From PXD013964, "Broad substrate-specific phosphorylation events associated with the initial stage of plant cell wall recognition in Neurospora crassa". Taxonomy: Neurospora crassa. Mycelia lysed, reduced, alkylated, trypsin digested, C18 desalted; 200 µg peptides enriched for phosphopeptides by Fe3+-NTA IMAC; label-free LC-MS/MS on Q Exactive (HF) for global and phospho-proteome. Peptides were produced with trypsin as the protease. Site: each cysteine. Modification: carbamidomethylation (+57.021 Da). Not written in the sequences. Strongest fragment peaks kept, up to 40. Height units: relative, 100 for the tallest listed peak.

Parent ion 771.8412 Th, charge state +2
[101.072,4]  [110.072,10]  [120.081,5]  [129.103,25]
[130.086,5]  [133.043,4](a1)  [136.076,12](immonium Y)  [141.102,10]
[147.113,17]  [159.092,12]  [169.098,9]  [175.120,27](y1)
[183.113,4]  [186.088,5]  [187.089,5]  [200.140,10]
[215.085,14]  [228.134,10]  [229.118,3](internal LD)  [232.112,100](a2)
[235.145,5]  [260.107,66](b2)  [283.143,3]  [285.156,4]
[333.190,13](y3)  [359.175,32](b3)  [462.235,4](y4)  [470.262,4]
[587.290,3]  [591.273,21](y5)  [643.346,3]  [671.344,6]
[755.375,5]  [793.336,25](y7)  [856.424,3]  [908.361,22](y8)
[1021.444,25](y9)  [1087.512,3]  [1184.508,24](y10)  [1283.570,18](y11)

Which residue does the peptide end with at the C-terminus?
Arginine (R).

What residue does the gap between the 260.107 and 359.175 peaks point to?
The match is valine (V): gap 99.068, residue mass 99.068.

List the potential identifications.
CVVYLDSDEEASR
How sure: 0.99